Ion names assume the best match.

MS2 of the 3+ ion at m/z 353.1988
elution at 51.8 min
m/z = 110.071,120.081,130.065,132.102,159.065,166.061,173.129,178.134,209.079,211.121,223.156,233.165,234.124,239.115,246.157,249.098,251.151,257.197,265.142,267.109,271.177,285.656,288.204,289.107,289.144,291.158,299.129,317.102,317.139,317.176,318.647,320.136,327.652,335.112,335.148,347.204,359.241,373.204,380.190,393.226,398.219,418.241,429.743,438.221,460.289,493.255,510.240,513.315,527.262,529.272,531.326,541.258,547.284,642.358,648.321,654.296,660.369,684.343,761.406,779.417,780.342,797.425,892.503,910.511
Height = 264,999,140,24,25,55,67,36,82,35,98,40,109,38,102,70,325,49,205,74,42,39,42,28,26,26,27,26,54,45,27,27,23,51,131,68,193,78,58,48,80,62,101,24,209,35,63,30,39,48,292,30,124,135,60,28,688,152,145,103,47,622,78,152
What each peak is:
- y1 +L, 132.102
- y2 +R, 288.204
- y3 +A, 359.241
- y4 +T, 460.289
- y5 +A, 531.326
- y6 +E, 660.369
- y7 +H, 797.425
- y8 +L, 910.511
- b3 +FLH, 398.219
- b4 +E, 527.262
- y2-NH3, 271.177
- y5-H2O, 513.315
- y6-H2O, 642.358
- y7-H2O, 779.417
- y8-H2O, 892.503
- a2, 233.165
- internal LH-CO, 223.156
- internal HE-CO, 239.115
- internal HE-H2O, 249.098
- internal LH, 251.151
- internal HE, 267.109
- imm H, 110.071
- imm F, 120.081
Suggested sequence: FLHEATARL
Probability correct: 0.99
Also possible: none close
Chemical formula: C48H76N14O13; Monoisotopic mass: 1056.5716 Da; Intensity explained: 64%; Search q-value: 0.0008; Source protein: Sterol regulatory element-binding protein 1 (SREBF1, P36956); Position in protein: 1036-1044; Order taken from the database: none

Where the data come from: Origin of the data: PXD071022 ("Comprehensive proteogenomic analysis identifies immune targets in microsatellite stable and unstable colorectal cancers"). The biological material was derived from Homo sapiens. The sample: material: primary tumor tissue (colon); clinical group: colorectal adenocarcinoma; extract: HLA class I peptides (W6/32 immunoprecipitation). The peptides were measured without protease digestion. Mass spectrometer used: Orbitrap Ascend.